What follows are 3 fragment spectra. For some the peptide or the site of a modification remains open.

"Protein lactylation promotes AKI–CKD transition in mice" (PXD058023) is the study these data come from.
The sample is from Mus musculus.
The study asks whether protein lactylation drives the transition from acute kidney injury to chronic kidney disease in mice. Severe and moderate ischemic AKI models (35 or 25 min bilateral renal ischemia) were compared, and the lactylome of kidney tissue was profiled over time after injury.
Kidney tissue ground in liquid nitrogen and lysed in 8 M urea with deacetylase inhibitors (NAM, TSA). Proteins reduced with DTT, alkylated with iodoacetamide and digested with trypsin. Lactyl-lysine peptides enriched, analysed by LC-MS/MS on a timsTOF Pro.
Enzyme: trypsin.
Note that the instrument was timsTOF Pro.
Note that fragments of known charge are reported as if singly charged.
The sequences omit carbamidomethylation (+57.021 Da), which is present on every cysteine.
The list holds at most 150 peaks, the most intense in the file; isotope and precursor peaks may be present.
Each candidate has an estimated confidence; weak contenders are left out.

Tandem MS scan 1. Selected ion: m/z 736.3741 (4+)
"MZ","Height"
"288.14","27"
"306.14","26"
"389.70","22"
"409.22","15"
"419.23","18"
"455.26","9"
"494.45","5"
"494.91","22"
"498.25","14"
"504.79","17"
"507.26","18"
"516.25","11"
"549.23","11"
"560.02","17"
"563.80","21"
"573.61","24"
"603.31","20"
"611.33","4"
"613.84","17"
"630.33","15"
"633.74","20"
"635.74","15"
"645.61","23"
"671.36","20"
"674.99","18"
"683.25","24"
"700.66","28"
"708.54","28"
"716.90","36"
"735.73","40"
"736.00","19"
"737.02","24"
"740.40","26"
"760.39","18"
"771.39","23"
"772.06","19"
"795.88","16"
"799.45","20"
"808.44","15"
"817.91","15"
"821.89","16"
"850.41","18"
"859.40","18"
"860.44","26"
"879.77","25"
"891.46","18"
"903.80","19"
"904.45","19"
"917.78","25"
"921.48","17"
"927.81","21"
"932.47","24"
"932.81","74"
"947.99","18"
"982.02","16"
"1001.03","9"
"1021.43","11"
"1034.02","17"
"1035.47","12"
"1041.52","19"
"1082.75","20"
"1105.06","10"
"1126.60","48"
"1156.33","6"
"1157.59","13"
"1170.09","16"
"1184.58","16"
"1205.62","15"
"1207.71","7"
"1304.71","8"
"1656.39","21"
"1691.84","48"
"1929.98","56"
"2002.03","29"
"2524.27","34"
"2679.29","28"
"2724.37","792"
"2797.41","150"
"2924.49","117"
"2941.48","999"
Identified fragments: 288.14 b3-18 | 306.14 b3 | 419.23 b4 | 498.25 b10-18^2 | 507.26 b10^2 | 516.25 b5-18 | 563.80 b11^2 | 850.41 y14-18^2 | 859.40 y14^2 | 879.77 y23^3 | 932.47 y25^3 | 932.81 b25^3 | 1034.02 b19^2 | 1105.06 y19^2 | 1126.60 b11 | 1929.98 y16 | 2524.27 y22 | 2724.37 y24
Sequences that fit: {"FASLDVTHAALVNSLWHFGGNEK(hib)SQK": "25%", "FASLDVTHAALVNSLWHFGGNEKSQK(hib)": "15%", "something else": "60%"}
Too few site-determining ions to place the modification firmly.

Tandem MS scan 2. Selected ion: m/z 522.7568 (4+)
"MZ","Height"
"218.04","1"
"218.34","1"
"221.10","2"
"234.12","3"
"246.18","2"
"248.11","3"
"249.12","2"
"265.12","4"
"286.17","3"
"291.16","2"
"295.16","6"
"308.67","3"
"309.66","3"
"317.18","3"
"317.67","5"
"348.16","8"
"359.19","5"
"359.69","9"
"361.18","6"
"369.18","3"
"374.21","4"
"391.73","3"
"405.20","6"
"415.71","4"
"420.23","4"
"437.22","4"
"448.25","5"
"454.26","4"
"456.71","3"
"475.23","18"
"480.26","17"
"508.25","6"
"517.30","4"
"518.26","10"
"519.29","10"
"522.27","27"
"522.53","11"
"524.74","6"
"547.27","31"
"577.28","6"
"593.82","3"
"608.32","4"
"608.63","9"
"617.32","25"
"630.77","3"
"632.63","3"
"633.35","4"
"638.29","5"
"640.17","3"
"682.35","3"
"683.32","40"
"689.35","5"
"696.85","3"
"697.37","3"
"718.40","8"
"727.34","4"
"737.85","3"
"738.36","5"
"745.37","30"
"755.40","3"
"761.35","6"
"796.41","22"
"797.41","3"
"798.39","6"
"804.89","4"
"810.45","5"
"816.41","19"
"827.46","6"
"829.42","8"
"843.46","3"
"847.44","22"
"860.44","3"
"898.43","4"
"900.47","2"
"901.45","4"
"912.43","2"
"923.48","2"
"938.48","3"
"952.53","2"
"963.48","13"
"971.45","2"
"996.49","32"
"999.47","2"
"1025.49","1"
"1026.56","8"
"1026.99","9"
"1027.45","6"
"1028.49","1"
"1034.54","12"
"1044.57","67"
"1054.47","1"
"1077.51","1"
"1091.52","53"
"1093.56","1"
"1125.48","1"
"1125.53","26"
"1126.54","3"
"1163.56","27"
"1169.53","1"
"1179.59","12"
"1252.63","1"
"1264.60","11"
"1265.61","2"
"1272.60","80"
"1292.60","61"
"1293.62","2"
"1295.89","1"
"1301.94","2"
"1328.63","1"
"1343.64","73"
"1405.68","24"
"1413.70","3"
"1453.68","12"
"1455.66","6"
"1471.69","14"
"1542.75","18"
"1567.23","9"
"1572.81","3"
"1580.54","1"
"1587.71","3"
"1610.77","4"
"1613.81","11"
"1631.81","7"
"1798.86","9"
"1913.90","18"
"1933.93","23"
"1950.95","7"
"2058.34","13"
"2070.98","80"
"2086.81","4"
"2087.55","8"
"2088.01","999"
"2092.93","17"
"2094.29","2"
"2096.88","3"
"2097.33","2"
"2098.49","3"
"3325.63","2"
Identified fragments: 248.11 b2-18 | 265.12 y5-17^2 | 348.16 internal AFE | 361.18 y3 | 475.23 y4 | 480.26 b3 | 608.32 internal QK(hib)HQ | 617.32 b4 | 638.29 b10-17^2 | 683.32 y6 | 727.34 y13-18^2 | 745.37 b5 | 796.41 y7 | 797.41 y7 M+1 | 798.39 b6-18 | 816.41 b6 | 963.48 b7 | 996.49 y9 | 1125.53 y10 | 1163.56 b9 | 1264.60 a10 | 1265.61 a10 M+1 | 1272.60 y11 | 1292.60 b10 | 1343.64 y12 | 1405.68 b11 | 1453.68 y13-18 | 1471.69 y13 | 1542.75 b12 | 1798.86 b15 | 1913.90 b16 | 1933.93 y16-17 | 1950.95 y16 | 2088.01 parent
Sequences that fit: {"HQK(hib)HQAFEAELHANADR": "85%", "something else": "15%"}

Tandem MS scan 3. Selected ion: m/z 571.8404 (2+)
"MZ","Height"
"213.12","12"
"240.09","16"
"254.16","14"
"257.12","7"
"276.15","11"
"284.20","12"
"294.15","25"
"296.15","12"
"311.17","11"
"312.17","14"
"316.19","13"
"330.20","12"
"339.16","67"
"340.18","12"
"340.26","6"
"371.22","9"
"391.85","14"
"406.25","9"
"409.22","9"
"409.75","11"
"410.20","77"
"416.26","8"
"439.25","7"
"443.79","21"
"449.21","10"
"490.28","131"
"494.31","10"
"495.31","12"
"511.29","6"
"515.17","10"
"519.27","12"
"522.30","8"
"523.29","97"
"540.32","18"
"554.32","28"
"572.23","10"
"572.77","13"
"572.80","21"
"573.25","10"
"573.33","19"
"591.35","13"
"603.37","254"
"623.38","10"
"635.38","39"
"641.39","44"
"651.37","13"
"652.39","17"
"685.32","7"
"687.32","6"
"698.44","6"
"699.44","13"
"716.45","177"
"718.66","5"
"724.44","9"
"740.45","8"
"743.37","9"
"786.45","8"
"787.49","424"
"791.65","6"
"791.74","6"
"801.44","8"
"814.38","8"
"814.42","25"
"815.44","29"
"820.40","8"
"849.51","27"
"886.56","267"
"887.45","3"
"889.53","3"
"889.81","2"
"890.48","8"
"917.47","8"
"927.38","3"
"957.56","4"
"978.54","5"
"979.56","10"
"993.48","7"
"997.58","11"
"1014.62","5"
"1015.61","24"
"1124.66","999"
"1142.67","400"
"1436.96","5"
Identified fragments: 240.09 b2-17 | 257.12 b2 | 276.15 y2 | 339.16 b3-17 | 409.22 b4-18 | 410.20 b4-17 | 443.79 y7^2 | 490.28 y3 | 522.30 b5-18 | 523.29 b5-17 | 540.32 b5 | 603.37 y4 | 635.38 b6-18 | 698.44 y5-18 | 716.45 y5 | 787.49 y6 | 849.51 b7-18 | 886.56 y7 | 978.54 b8-18 | 979.56 b8-17 | 997.58 y8-17 | 1014.62 y8 | 1142.67 parent
Sequences that fit: {"QQVALLK(hib)EK": "85%", "something else": "15%"}